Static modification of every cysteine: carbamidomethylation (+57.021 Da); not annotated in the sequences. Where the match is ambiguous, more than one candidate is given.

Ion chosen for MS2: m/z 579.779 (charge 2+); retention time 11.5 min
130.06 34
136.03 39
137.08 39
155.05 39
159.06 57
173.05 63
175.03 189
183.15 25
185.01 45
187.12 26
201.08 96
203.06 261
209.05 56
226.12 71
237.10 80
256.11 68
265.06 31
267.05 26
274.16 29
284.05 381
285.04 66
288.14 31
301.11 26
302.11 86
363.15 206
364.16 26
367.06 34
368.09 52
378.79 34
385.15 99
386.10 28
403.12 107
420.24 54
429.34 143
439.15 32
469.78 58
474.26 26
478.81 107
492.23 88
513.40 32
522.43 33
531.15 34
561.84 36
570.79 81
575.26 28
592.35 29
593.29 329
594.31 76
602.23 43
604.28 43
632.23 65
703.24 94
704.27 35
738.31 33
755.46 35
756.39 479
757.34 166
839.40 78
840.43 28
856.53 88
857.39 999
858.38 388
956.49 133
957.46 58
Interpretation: DSVTYTEHAK[Label:13C(6)15N(2)] [0.99]
Modifications: a heavy SILAC label on K10
Theoretical neutral mass: 1157.5444 Da
Explained intensity: 77%
Protein: Histone H4 (HHF1, P02309)
Protein positions: 69-78
Observed mass: 1157.543 Da
Residues whose order the peaks leave open: D1-S2
Explained peaks: 155.05 y1; 226.12 y2; 363.15 y3; 492.23 y4; 593.29 y5; 756.39 y6; 378.79 y6²⁺; 857.39 y7; 429.34 y7²⁺; 956.49 y8; 478.81 y8²⁺; 203.06 b2; 302.11 b3; 403.12 b4; 137.08 y1-H2O; 209.05 y2-NH3; 474.26 y4-H2O; 575.26 y5-H2O; 738.31 y6-H2O; 839.40 y7-H2O; 185.01 b2-H2O; 284.05 b3-H2O; 385.15 b4-H2O; 175.03 a2; 274.16 a3; 570.79 p-H2O²⁺; 136.03 Imm-Y; 364.16 y3 isotope; 386.10 b4-H2O isotope; 594.31 y5 isotope; 757.34 y6 isotope; 858.38 y7 isotope; 957.46 y8 isotope

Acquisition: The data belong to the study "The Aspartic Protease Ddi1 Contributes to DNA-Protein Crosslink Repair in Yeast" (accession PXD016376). The sample comes from Saccharomyces cerevisiae. Sample details: material: chromatin fraction. Cleavage enzyme: trypsin. Run on Orbitrap Fusion, fragmented with HCD. Fragment masses are of low resolution, good to about 0.5 m/z.